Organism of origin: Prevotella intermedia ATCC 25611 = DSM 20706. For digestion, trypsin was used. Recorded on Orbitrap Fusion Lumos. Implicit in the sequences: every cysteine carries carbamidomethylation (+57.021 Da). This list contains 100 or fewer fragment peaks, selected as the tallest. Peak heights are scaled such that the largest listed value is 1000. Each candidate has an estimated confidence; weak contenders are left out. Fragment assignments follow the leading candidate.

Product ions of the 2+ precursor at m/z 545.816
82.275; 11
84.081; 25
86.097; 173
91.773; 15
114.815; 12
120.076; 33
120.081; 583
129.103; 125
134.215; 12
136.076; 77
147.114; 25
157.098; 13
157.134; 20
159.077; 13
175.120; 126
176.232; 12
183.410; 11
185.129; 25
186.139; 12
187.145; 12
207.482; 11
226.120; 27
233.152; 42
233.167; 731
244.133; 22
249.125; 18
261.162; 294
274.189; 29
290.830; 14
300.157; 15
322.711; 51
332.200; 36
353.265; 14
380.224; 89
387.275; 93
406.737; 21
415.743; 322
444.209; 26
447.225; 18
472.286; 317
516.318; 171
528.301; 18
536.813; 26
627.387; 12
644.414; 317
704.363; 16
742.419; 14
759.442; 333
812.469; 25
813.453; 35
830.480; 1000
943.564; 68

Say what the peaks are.
ion	m/z
y_1	175.120
y_2	274.189
y_3	387.275
y_4	516.318
y_5	644.414
y_5++	322.711
y_6	759.442
y_6++	380.224
y_7	830.480
y_7++	415.743
y_8	943.564
y_8++	472.286
b_2	261.162
b_3	332.200
b_4	447.225
b_6	704.363
y_5-NH3	627.387
y_6-NH3	742.419
y_7-H2O	812.469
y_7-NH3	813.453
y_7-H2O++	406.737
a_2	233.167
precursor-H2O++	536.813
int LA-CO	157.134
int LA	185.129
int DK	244.133
int LAD	300.157
int ADKE	444.209
immonium K-NH3	84.081
immonium L/I	86.097
immonium F	120.081

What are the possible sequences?
1. FLADKELVR [0.99]

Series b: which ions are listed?
b2, b3, b4 and b6.